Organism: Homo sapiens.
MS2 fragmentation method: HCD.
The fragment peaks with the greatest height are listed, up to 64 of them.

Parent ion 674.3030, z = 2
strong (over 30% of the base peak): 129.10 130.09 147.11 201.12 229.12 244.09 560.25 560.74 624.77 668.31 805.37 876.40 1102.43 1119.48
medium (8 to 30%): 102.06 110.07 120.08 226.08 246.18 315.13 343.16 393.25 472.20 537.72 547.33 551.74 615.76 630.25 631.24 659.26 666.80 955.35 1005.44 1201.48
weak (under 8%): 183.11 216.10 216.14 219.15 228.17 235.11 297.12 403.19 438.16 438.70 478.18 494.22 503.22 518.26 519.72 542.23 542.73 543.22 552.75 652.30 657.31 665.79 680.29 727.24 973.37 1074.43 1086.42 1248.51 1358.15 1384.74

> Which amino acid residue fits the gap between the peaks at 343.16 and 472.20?
That is a gap of 129.04, so it matches glutamate (E) (residue mass 129.04).

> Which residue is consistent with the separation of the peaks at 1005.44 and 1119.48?
The gap comes to 114.04. The residue that fits is asparagine (N), residue mass 114.04.

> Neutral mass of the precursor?
That works out to 1346.591 Da: (m/z − 1.00728) × 2.

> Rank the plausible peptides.
VENEAHC(cam)DFVK
Estimated confidence: very high

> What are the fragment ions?
y_1 = 147.11; y_2 = 246.18; y_3 = 393.25; y_5 = 668.31; y_6 = 805.37; y_6++ = 403.19; y_7 = 876.40; y_7++ = 438.70; y_8 = 1005.44; y_8++ = 503.22; y_9 = 1119.48; y_9++ = 560.25; y_10 = 1248.51; y_10++ = 624.77; b_2 = 229.12; b_3 = 343.16; b_4 = 472.20; b_6 = 680.29; b_8 = 955.35; b_8++ = 478.18; b_9 = 1102.43; b_10 = 1201.48; y_1-H2O = 129.10; y_1-NH3 = 130.09; y_2-H2O = 228.17; y_8-H2O++ = 494.22; y_9-NH3++ = 551.74; y_10-H2O++ = 615.76; a_2 = 201.12; a_6 = 652.30; a_9 = 1074.43; p-NH3++ = 665.79; int(EN-CO) = 216.10; int(EN-H2O) = 226.08; int(EN) = 244.09; int(NEA-H2O) = 297.12; int(NEA) = 315.13; E immonium = 102.06; H immonium = 110.07; F immonium = 120.08

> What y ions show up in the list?
y1, y2, y3, y5, y6, y7, y8, y9 and y10.

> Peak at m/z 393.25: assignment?
m/z 393.25 is y_3: the last 3 residues (FVK), charge 1+.

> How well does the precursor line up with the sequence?
theoretical_mz=674.3035; error=-0.8 ppm.